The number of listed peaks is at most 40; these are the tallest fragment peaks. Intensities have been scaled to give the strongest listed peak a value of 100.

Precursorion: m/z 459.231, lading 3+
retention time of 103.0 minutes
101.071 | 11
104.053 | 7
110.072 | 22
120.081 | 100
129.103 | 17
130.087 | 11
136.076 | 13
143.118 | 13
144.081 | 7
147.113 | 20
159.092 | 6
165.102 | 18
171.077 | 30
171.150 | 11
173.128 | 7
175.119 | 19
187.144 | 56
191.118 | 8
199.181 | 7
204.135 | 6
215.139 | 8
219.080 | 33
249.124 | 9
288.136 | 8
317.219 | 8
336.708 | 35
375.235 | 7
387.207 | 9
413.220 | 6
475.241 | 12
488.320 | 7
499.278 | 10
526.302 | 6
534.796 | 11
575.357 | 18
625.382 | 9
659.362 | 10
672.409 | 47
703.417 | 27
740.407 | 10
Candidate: FC(+57.02)AGSIDHISIR (prob. 0.99)
Mods: carbamidomethylation on C2 | Formula: C59H94N18O18S | Theoretical neutral mass: 1374.6714 Da | Bond coverage: 7 of 11 | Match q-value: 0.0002 | Precursor neutral mass: 1374.671 Da
Peak assignments:
  120.08 imm F
  110.07 imm H
  175.12 y1
  534.80 y10^2
  499.28 y9^2
  740.41 y6
  625.38 y5
  375.24 y3
  488.32 y4

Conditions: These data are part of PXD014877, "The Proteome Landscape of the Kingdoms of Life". Enzyme used for proteolysis: trypsin. Spectra were acquired by HCD fragmentation; the instrument was Q Exactive.